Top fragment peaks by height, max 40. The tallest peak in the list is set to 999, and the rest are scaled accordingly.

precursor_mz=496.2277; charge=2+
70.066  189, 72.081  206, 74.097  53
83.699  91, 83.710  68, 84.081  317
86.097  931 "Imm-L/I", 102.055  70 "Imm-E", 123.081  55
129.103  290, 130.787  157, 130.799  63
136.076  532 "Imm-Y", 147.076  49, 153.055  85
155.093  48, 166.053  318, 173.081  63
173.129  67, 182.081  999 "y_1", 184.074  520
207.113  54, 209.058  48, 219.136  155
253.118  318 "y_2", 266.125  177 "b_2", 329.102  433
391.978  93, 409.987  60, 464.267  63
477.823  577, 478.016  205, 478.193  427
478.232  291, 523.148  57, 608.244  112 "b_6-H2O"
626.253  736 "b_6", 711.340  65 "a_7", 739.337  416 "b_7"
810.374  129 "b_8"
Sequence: HQSGSELAY (0.98)
PTMs: none
Molecular formula: C42H62N12O16
Explained intensity: 47%
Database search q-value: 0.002
Protein: Zinc finger SWIM domain-containing protein 3 (ZSWIM3, Q96MP5)
Position in protein: 499-507
Observed mass: 990.441 Da
Order not fixed by the main ion series: H1-Q2, S3-E6

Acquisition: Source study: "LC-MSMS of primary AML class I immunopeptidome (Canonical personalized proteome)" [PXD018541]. This one is from Homo sapiens. About 98 million thawed leukemic blasts were snap-frozen. MHC class I peptides were immunopurified and analysed by label-free LC-MS/MS on a Q Exactive HF, mostly in two technical replicates per sample. The sample: material: leukemic blasts; clinical group: acute myeloid leukemia; extract: MHC class I peptides. The peptides were analyzed without enzymatic digestion. Analysis was carried out on Q Exactive HF.